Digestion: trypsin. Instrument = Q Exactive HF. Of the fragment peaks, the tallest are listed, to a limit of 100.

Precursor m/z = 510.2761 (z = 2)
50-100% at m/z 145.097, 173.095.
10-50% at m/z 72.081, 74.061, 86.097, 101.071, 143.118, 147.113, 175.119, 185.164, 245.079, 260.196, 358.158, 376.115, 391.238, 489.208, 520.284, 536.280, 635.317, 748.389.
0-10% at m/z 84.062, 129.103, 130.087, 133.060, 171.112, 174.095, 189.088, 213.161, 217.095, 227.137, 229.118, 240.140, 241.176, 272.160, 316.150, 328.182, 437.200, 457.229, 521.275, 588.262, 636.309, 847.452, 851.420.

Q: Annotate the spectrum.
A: {"147.113": "y1", "260.196": "y2", "391.238": "y3", "520.284": "y4", "635.317": "y5", "748.389": "y6", "847.452": "y7", "173.095": "b2", "272.160": "b3", "129.103": "y1-H2O", "130.087": "y1-NH3", "74.061": "a1", "145.097": "a2", "143.118": "int. AV-CO", "171.112": "int. AV", "185.164": "int. VI-CO", "213.161": "int. VI", "229.118": "int. ID", "245.079": "int. DE", "358.158": "int. IDE", "376.115": "int. DEM", "457.229": "int. VIDE", "72.081": "Imm-V", "86.097": "Imm-L/I"}

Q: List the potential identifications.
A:
1. TAVIDEMIK	0.99

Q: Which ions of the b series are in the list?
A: b2 and b3.

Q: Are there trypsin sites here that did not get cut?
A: Missed cleavages: none.

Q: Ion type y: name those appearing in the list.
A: y1, y2, y3, y4, y5, y6 and y7.